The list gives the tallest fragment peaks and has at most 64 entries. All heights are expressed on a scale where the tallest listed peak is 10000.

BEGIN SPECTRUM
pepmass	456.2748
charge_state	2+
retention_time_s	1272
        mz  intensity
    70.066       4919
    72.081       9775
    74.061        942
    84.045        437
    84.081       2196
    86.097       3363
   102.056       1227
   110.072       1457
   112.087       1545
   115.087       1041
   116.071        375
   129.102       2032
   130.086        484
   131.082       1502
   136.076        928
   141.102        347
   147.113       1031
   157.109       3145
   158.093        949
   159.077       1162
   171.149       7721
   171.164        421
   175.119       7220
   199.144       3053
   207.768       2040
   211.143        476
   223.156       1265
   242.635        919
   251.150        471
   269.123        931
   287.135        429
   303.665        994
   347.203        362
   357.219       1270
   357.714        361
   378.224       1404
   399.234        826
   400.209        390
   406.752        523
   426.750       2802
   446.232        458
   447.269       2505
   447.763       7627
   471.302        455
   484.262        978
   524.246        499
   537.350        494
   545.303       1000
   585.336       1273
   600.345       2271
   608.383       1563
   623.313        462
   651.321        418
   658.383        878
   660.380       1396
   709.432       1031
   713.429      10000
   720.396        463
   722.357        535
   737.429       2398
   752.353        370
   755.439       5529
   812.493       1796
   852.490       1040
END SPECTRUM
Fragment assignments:
y1 +R: 175.119
y4 +AAE: 446.232
y5 +V: 545.303
y6 +L: 658.383
y7 +P: 755.439
y7++: 378.224
b5: 537.350
b6 +A: 608.383
b7 +E: 737.429
y1-H2O: 157.109
y1-NH3: 158.093
y2-NH3: 287.135
b7-NH3: 720.396
a7: 709.432
prec-H2O++: 447.269
prec-NH3++: 447.763
PL internal: 211.143
imm. P: 70.066
imm. V: 72.081
imm. E-H2O: 84.045
imm. L/I: 86.097
imm. E: 102.056
imm. R-NH3: 112.087
Likeliest peptide: RPLVAAER
Match probability: 99%
Modifications: none; Chemical formula: C39H70N14O11; Precursor error: +0.2 ppm; Share of listed intensity explained: 50%; Protein match: Uncharacterized protein (C5615_17885, A0A2S8IQJ2); Location: 36-43; Precursor neutral mass: 910.535 Da; Residues whose order the peaks leave open: none
Likely co-fragmented peptide: VVIERPAK [z=2] - y1 147.113, b2 199.144, y4 471.302, y5 600.345, y6 713.429, y7 812.493

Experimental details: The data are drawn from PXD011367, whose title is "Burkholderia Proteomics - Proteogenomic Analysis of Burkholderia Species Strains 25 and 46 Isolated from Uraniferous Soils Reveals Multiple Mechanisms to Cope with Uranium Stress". Organism: Burkholderia sp. H5.7(2011). Experimental condition: strain: SRS-46; genome: SAMN08567954; material: cells; treatment: uranyl nitrate; dose: 1000 µM uranium; time: 1 day; medium: 4 M medium with 0.04% yeast extract. Digestion enzyme: trypsin. The data come from Q Exactive.